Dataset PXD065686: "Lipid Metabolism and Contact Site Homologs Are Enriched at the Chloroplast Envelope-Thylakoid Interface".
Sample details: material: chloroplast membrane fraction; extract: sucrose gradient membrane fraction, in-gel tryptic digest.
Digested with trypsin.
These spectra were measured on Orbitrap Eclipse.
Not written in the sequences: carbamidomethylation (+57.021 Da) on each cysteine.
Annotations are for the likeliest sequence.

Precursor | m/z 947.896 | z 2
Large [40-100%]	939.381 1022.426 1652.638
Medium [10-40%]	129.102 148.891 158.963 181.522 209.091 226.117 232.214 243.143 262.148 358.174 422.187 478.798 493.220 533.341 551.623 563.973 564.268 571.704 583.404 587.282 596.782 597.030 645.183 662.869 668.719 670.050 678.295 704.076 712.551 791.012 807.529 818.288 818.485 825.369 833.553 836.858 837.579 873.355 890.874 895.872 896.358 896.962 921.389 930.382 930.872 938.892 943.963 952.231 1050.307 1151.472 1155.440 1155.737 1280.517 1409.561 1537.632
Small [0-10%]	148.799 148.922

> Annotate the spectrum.
* 262.148 = y2 +SR
* 422.187 = y3 +C
* 493.220 = y4 +A
* 678.295 = y6 +NA
* 921.389 = y8 +NE
* 1022.426 = y9 +T
* 1151.472 = y10 +E
* 1280.517 = y11 +E
* 1409.561 = y12 +E
* 1537.632 = y13 +Q
* 1652.638 = y14 +D
* 890.874 = y15 2+ +K
* 243.143 = b2 +NK
* 358.174 = b3 +D
* 873.355 = b7
* 226.117 = b2-NH3
* 938.892 = p-H2O 2+
* 939.381 = p-NH3 2+

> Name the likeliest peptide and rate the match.
NKDQEEETNENAACSR
Confidence: near certain

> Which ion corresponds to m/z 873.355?
Identity of m/z 873.355: b7 - the first 7 residues (NKDQEEE), charge 1+.

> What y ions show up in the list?
y2, y3, y4, y6, y8, y9, y10, y11, y12, y13, y14 and y15.

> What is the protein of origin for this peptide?
Uncharacterized protein (KIW84_013911, A0A9D5BLN9, Pisum sativum), residues 407 to 422.